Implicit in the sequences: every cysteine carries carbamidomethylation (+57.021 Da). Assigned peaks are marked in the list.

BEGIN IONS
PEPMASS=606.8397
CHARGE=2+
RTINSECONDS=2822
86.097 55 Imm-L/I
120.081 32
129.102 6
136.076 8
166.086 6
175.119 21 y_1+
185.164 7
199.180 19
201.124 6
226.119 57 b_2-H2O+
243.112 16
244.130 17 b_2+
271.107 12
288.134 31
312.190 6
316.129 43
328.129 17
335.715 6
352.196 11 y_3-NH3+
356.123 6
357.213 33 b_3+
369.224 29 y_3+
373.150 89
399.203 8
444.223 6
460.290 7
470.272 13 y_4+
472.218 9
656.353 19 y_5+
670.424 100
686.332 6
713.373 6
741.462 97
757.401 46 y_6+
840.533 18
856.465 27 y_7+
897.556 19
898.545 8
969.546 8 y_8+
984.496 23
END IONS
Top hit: [Carbamyl]-TVLVTWTPPR
Certainty: very likely
Elemental formula: C56H89N15O15
Bonds covered: 7 of 9
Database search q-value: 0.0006
Organism: Mus musculus
Order not shown by the fragments: T1-V2

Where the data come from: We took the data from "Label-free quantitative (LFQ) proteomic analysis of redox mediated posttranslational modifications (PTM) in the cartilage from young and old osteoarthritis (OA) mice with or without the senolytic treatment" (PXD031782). Sample: Mus musculus. The sample: strain: C57BL/6; material: knee joint cartilage; health: osteoarthritis (anterior cruciate ligament transection). Digestion protease: trypsin. Instrument | Q Exactive HF.